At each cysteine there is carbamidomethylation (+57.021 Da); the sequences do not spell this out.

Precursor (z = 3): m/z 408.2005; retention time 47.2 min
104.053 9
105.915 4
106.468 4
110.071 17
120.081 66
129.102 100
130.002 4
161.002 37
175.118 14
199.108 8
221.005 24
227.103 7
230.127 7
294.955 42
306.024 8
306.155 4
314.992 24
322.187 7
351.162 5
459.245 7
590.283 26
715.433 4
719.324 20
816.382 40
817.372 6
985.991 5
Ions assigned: 175.118 (y1 +R), 322.187 (y2 +F), 459.245 (y3 +H), 230.127 (y3 2+), 590.283 (y4 +M), 719.324 (y5 +E), 816.382 (y6 +P), 351.162 (y5-H2O 2+), 199.108 (internal PE-CO), 227.103 (internal PE), 104.053 (immonium M), 110.071 (immonium H), 120.081 (immonium F)
Rank 1: FKMPEMHFR
Probability: 99%
Next best: none
Formula: C56H83N15O12S2 | Calculated monoisotopic mass: 1221.5787 Da | Mass error: +0.8 ppm | Backbone bonds with an ion: 6 of 8 | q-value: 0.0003 | Protein: Neuroblast differentiation-associated protein AHNAK (AHNAK, Q09666) | Protein positions: 1055-1063 | Organism: Homo sapiens | Precursor neutral mass: 1221.580 Da | Stretches of unproven order: F1-M3

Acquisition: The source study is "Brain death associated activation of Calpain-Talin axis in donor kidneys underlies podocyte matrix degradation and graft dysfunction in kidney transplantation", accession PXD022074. Sampled organism(s): Homo sapiens. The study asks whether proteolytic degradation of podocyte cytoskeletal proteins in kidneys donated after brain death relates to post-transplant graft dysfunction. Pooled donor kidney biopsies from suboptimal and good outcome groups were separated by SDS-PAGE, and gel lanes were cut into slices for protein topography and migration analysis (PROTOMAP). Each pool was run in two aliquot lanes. Enzyme used for proteolysis: trypsin. The measurements were made on Q Exactive HF.